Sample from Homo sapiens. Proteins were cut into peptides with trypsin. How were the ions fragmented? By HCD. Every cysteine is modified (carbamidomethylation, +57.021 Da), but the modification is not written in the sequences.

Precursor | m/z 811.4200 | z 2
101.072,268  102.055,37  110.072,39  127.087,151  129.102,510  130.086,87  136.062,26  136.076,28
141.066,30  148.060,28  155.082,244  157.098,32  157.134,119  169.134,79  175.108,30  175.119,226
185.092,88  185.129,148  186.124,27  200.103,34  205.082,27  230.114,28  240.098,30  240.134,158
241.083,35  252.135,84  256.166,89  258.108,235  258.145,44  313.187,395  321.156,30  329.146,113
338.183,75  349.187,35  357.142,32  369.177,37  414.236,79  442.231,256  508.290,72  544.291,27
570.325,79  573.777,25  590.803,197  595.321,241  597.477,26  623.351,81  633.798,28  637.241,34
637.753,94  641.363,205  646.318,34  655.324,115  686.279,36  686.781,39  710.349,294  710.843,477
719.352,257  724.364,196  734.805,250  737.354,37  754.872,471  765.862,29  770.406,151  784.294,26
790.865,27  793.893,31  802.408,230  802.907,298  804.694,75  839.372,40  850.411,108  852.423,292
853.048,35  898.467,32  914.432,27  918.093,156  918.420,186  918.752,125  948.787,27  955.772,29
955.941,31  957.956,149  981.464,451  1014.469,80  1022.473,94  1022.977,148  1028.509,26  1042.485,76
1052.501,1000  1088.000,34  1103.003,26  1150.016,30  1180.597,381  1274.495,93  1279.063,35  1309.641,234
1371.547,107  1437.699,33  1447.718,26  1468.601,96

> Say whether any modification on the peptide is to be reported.
None to report.

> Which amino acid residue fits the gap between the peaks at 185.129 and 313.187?
Gap 128.058: glutamine (Q), residue mass 128.059.

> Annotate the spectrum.
1052.501: y9+ | 710.843: y12-NH3++ | 754.872: y13++ | 981.464: y8+ | 313.187: b3+ | 1180.597: y10+ | 802.907: p-NH3++ | 710.349: y12-H2O++ | 852.423: y7+ | 101.072: imm. Q | 719.352: y12++ | 442.231: b4+ | 595.321: y5+ | 258.108: int(QE) | 1309.641: y11+ | 802.408: p-H2O++ | 175.119: y1+ | 641.363: b6+ | 590.803: y10++ | 724.364: y6+ | 240.134: int(EK-H2O) | 770.406: b7+ | 185.129: b2+ | 157.134: a2+ | 655.324: y11++ | 329.146: int(AQE) | 623.351: b6-H2O+ | 570.325: b5+ | 414.236: a4+ | 338.183: y2+ | 508.290: y4+ | 258.145: int(EK) | 102.055: imm. E | 200.103: int(AQ) | 646.318: y11-H2O++ | 1437.699: y12+ | 898.467: b8+ | 321.156: y2-NH3+ | 240.098: int(QE-H2O) | 136.076: imm. Y | 230.114: int(QE-CO) | 1447.718: b13+

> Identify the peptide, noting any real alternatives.
IAQEKAEQESGLYR
Assignment confidence: fairly high

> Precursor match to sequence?
The error is +9.1 ppm relative to the theoretical m/z of 811.4127.

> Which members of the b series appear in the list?
b2, b3, b4, b5, b6, b7, b8 and b13.

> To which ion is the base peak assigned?
m/z 1052.501 corresponds to y9+, i.e. the last 9 residues (AEQESGLYR), charge 1+.

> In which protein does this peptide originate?
Midasin (MDN1, Q9NU22), residues 3541 to 3554.